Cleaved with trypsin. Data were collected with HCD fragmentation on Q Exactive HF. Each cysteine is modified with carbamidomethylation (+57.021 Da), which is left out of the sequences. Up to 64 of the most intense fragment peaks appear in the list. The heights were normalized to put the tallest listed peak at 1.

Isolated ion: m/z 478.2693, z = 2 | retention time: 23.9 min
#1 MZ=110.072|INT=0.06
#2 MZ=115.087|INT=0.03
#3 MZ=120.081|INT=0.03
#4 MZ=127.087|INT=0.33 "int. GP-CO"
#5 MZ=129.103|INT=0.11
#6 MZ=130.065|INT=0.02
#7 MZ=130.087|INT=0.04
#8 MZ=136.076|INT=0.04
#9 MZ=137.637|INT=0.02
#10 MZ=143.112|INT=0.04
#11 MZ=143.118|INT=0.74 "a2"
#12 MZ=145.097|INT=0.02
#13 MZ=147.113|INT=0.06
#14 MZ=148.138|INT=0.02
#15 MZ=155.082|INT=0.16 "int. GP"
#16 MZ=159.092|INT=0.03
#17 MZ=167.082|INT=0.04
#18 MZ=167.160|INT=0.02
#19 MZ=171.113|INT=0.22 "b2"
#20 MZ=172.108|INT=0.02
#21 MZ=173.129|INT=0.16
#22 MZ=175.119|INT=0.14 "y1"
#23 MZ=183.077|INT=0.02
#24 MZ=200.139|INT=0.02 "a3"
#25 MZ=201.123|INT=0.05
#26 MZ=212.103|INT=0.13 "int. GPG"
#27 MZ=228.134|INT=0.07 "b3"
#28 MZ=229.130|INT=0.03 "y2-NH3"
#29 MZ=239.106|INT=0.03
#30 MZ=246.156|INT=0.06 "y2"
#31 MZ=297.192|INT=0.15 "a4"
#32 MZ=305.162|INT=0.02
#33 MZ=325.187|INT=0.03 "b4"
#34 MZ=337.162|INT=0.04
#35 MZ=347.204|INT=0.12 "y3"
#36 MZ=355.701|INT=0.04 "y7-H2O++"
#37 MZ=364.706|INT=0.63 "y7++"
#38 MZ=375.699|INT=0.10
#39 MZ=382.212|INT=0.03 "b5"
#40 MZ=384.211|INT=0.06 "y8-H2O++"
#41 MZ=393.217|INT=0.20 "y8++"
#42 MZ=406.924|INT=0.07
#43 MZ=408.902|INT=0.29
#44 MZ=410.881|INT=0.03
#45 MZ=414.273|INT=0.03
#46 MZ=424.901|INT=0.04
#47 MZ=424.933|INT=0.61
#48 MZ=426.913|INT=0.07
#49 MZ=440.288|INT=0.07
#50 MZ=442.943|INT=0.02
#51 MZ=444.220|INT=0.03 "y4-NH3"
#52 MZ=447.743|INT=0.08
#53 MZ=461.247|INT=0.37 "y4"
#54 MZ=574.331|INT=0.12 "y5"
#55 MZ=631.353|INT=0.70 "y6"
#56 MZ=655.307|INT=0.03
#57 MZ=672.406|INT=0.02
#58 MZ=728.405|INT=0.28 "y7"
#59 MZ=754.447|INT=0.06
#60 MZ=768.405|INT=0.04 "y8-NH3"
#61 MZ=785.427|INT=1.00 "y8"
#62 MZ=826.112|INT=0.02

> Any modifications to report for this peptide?
None.

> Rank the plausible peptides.
AVGPGLNTAR
Probability: 99%
Other possibilities: none close

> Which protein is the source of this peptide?
Non-specific lipid-transfer protein 2 (LTP2, Q9S7I3, Arabidopsis thaliana), residues 83 to 92; it is shared, with other genes numbering 1.